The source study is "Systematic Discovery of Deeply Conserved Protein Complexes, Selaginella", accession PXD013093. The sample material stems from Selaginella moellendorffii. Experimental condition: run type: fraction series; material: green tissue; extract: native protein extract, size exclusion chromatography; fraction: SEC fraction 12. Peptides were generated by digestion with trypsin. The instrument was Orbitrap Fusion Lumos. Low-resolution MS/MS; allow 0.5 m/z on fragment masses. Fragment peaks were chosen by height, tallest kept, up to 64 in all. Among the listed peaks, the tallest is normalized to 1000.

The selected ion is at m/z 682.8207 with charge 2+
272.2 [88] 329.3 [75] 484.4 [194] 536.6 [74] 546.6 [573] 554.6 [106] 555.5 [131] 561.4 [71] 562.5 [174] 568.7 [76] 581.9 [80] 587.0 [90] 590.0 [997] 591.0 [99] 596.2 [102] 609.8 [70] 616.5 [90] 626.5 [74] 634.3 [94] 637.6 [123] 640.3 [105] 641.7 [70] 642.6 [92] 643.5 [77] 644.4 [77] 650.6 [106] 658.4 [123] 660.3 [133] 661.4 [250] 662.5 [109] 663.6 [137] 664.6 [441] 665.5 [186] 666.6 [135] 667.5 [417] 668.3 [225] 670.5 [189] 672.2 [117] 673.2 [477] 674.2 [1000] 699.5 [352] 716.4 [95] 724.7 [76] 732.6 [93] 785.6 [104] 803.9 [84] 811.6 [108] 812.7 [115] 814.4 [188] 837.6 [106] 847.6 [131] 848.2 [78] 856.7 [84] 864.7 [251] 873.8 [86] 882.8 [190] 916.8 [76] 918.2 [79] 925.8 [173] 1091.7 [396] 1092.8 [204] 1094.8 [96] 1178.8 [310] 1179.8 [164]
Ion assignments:
y5	562.5
y6	661.4
y7	732.6
y8	847.6
y10	1091.7
y10++	546.6
y11	1178.8
y11++	590.0
y6-NH3	644.4
b8-H2O	785.6
b9-H2O	856.7
prec-H2O++	674.2
y6 isotope	662.5
y10 isotope	1092.8
y11 isotope	1179.8
Assignment: SVSPFDAVADDNK
Confidence in the match: 0.99
Formula: C58H89N15O23
Calculated mass: 1363.6256 Da
Precursor mass error: +0.9 ppm
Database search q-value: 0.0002